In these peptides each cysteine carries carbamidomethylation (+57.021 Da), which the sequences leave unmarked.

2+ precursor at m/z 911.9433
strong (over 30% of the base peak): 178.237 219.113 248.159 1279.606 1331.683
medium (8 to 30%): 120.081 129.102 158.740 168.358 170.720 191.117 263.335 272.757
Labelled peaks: y2 +TK (248.159) | y11 (1331.683) | b2 +FA (219.113) | y1-H2O (129.102) | a2 (191.117) | immonium F (120.081)
First choice: FASDADCQAFHLLVTK
Match confidence: tentative, 60%

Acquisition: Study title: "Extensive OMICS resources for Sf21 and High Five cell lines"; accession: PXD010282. The study's record names Spodoptera frugiperda and Trichoplusia ni. Enzyme used for proteolysis: trypsin. The software merged each recognised isotope cluster into one peak at charge 1.